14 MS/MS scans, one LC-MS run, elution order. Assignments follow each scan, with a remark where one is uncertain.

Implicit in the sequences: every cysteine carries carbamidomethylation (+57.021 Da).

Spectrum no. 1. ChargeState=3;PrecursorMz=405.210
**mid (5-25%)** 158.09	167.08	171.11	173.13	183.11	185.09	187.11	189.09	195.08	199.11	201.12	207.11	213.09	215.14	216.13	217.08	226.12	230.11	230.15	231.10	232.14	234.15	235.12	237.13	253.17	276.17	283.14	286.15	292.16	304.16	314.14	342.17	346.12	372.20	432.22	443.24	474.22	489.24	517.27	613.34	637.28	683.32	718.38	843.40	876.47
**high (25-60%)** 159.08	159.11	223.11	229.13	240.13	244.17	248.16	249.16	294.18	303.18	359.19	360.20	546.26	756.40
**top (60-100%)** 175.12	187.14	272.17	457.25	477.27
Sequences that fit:
1. TLVSQHNEAGR via the M+2 peak 99%
Molecular formula: C49H82N18O18
Theoretical neutral mass: 1210.6054 Da
Explained intensity: 22%
Backbone bonds with an ion: 7 of 10
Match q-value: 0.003
What each peak is: y1 at 175.12, y2 at 232.14, y3 at 303.18, y4 at 432.22, y5 at 546.26, y6 at 683.32, y6++ at 342.17, b2 at 215.14, y1-NH3 at 158.09, y3-NH3 at 286.15, a2 at 187.14

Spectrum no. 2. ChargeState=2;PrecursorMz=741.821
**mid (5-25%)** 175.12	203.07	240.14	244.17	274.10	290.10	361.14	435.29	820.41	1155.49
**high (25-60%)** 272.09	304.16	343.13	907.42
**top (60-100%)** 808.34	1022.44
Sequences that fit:
1. SDSAVDVSSNTDER via the M+1 peak 99%
Molecular formula: C56H92N18O29
Theoretical neutral mass: 1480.6278 Da
Explained intensity: 85%
Backbone bonds with an ion: 8 of 13
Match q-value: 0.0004
What each peak is: y1 at 175.12, y2 at 304.16, y7 at 808.34, y8 at 907.42, y9 at 1022.44, b2 at 203.07, b3 at 290.10, b4 at 361.14, b3-H2O at 272.09, b4-H2O at 343.13, int DSA at 274.10

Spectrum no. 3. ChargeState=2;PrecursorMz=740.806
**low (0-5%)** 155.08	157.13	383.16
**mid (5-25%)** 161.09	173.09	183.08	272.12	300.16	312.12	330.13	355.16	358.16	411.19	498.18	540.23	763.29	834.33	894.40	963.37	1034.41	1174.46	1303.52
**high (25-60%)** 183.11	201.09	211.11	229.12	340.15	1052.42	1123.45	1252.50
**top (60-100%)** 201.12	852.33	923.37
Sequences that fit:
1. EVEAEAPAADGEEAA and a sodium ion in place of a proton (+21.982 Da), position not fixed by the fragments 90%
What each peak is: y2 at 161.09, y3 at 312.12, y5 at 498.18, y9 at 852.33, y10 at 923.37, y11 at 1052.42, y12 at 1123.45, y13 at 1252.50, b2 at 229.12, b3 at 358.16, y9-H2O at 834.33, y11-H2O at 1034.41, b2-H2O at 211.11, b3-H2O at 340.15, b4-H2O at 411.19, b5-H2O at 540.23, a2 at 201.12, int EA-CO at 173.09, int EA-H2O at 183.08, int EA at 201.09, int AEA at 272.12, int VEA at 300.16, int EAE at 330.13, int PAAD at 355.16

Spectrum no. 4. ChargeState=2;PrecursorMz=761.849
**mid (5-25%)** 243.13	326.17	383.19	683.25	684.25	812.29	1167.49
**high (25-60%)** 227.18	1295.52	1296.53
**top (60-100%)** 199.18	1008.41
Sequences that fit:
1. IIEGTPVECSECK via the M+1 peak 90%
Molecular formula: C62H104N16O24S2
Theoretical neutral mass: 1520.6851 Da
Explained intensity: 94%
Backbone bonds with an ion: 4 of 12
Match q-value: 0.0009
What each peak is: y5 at 683.25, y6 at 812.29, y8 at 1008.41, y11 at 1295.52, b2 at 227.18, a2 at 199.18, int IE at 243.13, int PVE at 326.17, y5 M+1 at 684.25, y11 M+1 at 1296.53

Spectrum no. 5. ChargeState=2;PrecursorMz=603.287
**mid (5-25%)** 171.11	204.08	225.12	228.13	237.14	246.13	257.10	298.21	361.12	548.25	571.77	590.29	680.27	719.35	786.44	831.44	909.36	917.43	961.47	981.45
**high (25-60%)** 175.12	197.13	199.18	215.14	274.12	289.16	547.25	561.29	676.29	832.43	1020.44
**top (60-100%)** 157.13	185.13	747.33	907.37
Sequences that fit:
1. ALLCAEEENR via the M+1 peak 99%
Molecular formula: C48H81N15O19S
Theoretical neutral mass: 1203.5554 Da
Explained intensity: 64%
Backbone bonds with an ion: 7 of 9
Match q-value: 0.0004
What each peak is: y1 at 175.12, y2 at 289.16, y4 at 547.25, y5 at 676.29, y6 at 747.33, y7 at 907.37, y8 at 1020.44, b2 at 185.13, b3 at 298.21, a2 at 157.13, int LC-CO at 246.13, int LC at 274.12, int CAE at 361.12

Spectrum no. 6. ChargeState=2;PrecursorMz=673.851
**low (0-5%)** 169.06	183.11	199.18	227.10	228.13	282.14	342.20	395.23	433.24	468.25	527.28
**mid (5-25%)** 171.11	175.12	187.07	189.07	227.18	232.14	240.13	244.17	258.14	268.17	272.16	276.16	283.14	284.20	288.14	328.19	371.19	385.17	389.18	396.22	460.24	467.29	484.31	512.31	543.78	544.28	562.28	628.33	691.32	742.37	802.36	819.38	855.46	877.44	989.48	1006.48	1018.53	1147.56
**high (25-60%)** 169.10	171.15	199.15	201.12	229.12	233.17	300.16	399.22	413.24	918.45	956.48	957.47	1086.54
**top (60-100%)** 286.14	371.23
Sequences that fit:
1. VVEYLNPASEPK via the M+1 peak 95%
Molecular formula: C61H96N14O20
Theoretical neutral mass: 1344.6925 Da
Explained intensity: 19%
Backbone bonds with an ion: 7 of 11
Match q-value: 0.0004
What each peak is: y2 at 244.17, y4 at 460.24, y6 at 628.33, y7 at 742.37, y8 at 855.46, y9 at 1018.53, y10 at 1147.56, b2 at 199.15, b3 at 328.19, b9-NH3 at 956.48, a2 at 171.15, b9-NH3 M+1 at 957.47
Likely also present: LFPAVQEEGQTK [z=2] - y4 at 433.24, y6 at 691.32, y7 at 819.38, y8 at 918.45

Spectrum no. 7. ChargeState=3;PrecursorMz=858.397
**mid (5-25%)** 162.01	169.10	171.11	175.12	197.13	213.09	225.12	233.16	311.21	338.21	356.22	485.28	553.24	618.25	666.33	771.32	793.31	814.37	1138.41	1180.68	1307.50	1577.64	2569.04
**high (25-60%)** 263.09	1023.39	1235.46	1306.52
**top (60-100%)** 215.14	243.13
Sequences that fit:
1. ELLFLDQHTAVAPDTEPTYFDE + a sodium ion in place of a proton (+21.982 Da) (site open) 40%
What each peak is: y2 at 263.09, y6 at 771.32, y8 at 1023.39, y9 at 1138.41, y10 at 1235.46, y11 at 1306.52, y14 at 1577.64, b2 at 243.13, b3 at 356.22, b2-H2O at 225.12, b3-H2O at 338.21, b4-H2O at 485.28, a2 at 215.14, int AP at 169.10, int AV at 171.11, int PD at 213.09

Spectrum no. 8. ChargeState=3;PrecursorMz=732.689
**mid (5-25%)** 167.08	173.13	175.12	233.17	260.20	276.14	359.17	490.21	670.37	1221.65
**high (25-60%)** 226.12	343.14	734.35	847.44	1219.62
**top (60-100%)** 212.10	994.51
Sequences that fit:
1. GAFPNMFPNPQFLEESEIK via the M+1 peak 85%
Molecular formula: C101H147N23O30S
Theoretical neutral mass: 2194.0405 Da
Explained intensity: 86%
Backbone bonds with an ion: 6 of 18
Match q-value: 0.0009
What each peak is: y2 at 260.20, y6 at 734.35, y7 at 847.44, y8 at 994.51, y10 at 1219.62, b3 at 276.14, y6-NH3++ at 359.17, int PN at 212.10, int PQ at 226.12, int PNM at 343.14, int FPNM at 490.21

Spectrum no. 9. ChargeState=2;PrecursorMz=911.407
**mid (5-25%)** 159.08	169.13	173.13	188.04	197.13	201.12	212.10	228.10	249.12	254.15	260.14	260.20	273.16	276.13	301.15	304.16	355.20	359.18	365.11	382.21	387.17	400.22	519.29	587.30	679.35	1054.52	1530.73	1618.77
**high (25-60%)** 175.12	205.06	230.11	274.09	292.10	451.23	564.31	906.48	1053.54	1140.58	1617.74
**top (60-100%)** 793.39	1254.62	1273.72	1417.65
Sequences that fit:
1. GM[Oxidation]SIM[Dioxidation]NSFINDIFER 90%
Molecular formula: C77H120N20O27S2
Theoretical neutral mass: 1820.8073 Da
Explained intensity: 65%
Backbone bonds with an ion: 13 of 14
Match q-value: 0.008
What each peak is: y1 at 175.12, y2 at 304.16, y3 at 451.23, y4 at 564.31, y5 at 679.35, y6 at 793.39, y7 at 906.48, y8 at 1053.54, y9 at 1140.58, y10 at 1254.62, y11 at 1417.65, y12 at 1530.73, b2 at 205.06, b3 at 292.10, b3-CH4SO at 228.10, b3-H2O at 274.09, b4-H2O at 387.17, int SI-CO at 173.13, int SI at 201.12

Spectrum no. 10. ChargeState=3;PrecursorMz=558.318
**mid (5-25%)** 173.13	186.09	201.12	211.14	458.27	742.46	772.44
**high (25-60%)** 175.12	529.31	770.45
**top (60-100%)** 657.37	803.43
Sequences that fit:
1. RSTIAQLVGQLDDKK via the M+1 peak 90%
Molecular formula: C71H126N22O24
Theoretical neutral mass: 1670.9315 Da
Explained intensity: 81%
Backbone bonds with an ion: 5 of 14
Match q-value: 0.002
What each peak is: y7 at 803.43, b4 at 458.27, b5 at 529.31, b6 at 657.37, b7 at 770.45, a7 at 742.46, int GQ at 186.09

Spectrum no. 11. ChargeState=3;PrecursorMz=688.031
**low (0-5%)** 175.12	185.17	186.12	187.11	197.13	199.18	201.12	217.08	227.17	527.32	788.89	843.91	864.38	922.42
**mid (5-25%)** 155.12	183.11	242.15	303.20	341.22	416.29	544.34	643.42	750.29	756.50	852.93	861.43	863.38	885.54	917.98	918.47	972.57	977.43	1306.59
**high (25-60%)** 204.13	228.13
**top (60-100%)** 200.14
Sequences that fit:
1. NILQQEDNLSEIVQLVGK plus a sodium ion in place of a proton (+21.982 Da), site not determined 90%
What each peak is: y2 at 204.13, y3 at 303.20, y4 at 416.29, y5 at 544.34, y6 at 643.42, y7 at 756.50, y8 at 885.54, y9 at 972.57, y15++ at 861.43, y16++ at 917.98, b2 at 228.13, b3 at 341.22, b7 at 863.38, b8 at 977.43, b11 at 1306.59, y2-H2O at 186.12, y2-NH3 at 187.11, y5-NH3 at 527.32, y14-NH3++ at 788.89, y15-NH3++ at 852.93, a2 at 200.14, int LS-H2O at 183.11, int IL-CO at 199.18, int LS at 201.12, int SE at 217.08, int IL at 227.17, int LQ at 242.15

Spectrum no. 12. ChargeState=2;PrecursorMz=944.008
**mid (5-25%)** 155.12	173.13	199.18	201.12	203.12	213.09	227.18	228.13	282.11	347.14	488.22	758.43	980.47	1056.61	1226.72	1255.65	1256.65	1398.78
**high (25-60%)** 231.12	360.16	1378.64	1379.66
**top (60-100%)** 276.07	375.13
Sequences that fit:
1. CDVIATGIINAAQEIGIK via the M+1 peak 90%
Molecular formula: C81H140N22O27S
Theoretical neutral mass: 1884.9979 Da
Explained intensity: 52%
Backbone bonds with an ion: 6 of 17
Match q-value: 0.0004
What each peak is: y7 at 758.43, y10 at 1056.61, y12 at 1226.72, y14 at 1398.78, b2 at 276.07, b3 at 375.13, b4 at 488.22, a3 at 347.14, int II-CO at 199.18, int II at 227.18, int IN at 228.13

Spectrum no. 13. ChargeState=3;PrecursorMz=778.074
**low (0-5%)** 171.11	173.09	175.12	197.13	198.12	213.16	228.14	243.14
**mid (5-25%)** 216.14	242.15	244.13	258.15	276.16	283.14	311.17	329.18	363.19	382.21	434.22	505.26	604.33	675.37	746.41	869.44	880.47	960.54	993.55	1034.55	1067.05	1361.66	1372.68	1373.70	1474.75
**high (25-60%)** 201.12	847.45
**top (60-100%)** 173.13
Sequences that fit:
1. TVGAAM[Oxidation]VLVLYSEITAAVAASKE plus a sodium ion in place of a proton (+21.982 Da), site not determined 90%
What each peak is: y2 at 276.16, y3 at 363.19, y4 at 434.22, y5 at 505.26, y6 at 604.33, y7 at 675.37, y8 at 746.41, y9 at 847.45, y10 at 960.54, y13 at 1361.66, y14 at 1474.75, b2 at 201.12, b3 at 258.15, b4 at 329.18, b13 at 1372.68, y3-H2O++ at 173.09, y5-H2O++ at 244.13, b4-H2O at 311.17, b5-H2O at 382.21, a2 at 173.13, int AV at 171.11, int SK-H2O at 198.12, int VL at 213.16, int SK at 216.14, int VGA at 228.14, int AAV at 242.15

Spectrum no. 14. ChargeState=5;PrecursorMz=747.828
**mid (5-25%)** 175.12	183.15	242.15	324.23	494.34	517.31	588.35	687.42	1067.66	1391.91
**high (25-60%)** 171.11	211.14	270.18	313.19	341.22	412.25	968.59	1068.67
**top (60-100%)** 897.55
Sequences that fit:
1. AVVAAPSTPVEKDPNAGTVGVALGAAPLLVAPLVALSAAR via the M+1 peak 45%
2. AVVAAPSTPVEKDPN[Deamidated]AGTVGVALGAAPLLVAPLVALSAAR 45%
The extra dalton could be deamidation or an isotope peak.
What each peak is, taking the likeliest candidate: y1 at 175.12, y5 at 517.31, y6 at 588.35, y7 at 687.42, y9 at 897.55, y10 at 968.59, y11 at 1067.66, b2 at 171.11, b3 at 270.18, b4 at 341.22, b5 at 412.25, int PL-CO at 183.15, int PL at 211.14, int VAA at 242.15, int ALGA at 313.19, int PLL at 324.23, int PLLVA at 494.34, y11 M+1 at 1068.67

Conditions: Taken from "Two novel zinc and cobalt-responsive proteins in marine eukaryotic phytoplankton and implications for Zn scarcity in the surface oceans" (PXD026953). Recorded for this sample: organism: Thalassiosira pseudonana; strain: CCMP1335; material: whole cells; treatment: cobalt added (no zinc); time: log phase; medium: EDTA-buffered trace metal seawater medium. The protease used was trypsin. Recorded on Q Exactive.